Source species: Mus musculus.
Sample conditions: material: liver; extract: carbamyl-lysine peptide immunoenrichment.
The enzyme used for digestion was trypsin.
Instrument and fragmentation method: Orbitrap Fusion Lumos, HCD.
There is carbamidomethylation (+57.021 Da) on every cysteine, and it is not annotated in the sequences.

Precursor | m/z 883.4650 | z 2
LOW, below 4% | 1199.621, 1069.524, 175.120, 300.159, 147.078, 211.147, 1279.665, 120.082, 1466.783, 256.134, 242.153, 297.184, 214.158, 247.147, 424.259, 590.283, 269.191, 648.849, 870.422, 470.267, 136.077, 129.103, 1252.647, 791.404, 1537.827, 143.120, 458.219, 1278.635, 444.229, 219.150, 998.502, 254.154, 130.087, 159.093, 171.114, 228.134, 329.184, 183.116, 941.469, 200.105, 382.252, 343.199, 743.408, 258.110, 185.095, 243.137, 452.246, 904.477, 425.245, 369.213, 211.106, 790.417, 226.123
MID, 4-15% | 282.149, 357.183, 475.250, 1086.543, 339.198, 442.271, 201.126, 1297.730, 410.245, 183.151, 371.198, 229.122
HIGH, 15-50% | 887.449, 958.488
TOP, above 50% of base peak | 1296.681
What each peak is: 175.120 y1 +R, 475.250 y3 +NW, 590.283 y4 +D, 887.449 y7 +PTV, 958.488 y8 +A, 1086.543 y9 +Q, 1199.621 y10 +L, 1296.681 y11 +P, 648.849 y11(2+), 1466.783 y13 +GI, 1537.827 y14 +A, 229.122 b2 +EV, 300.159 b3 +A, 357.183 b4 +G, 470.267 b5 +I, 458.219 y3-NH3, 870.422 y7-NH3, 941.469 y8-NH3, 1069.524 y9-NH3, 1279.665 y11-NH3, 211.106 b2-H2O, 282.149 b3-H2O, 452.246 b5-H2O, 201.126 a2, 329.184 a4, 442.271 a5, 143.120 int VA-CO, 171.114 int VA, 183.151 int IP-CO, 200.105 int QA, 211.147 int IP, 214.158 int LQ-CO, 242.153 int LQ, 410.245 int PLQA, 159.093 W immonium
Candidate sequences:
- EVAGIPLQAPTVDNWR, confident
Calculated mass: 1764.9159 Da | Precursor error: -0.2 ppm | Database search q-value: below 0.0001 | Protein match: Sulfotransferase 1C2 (Sult1c2, Q9D939) | Residues whose order the peaks leave open: E1-V2, P10-V12, N14-W15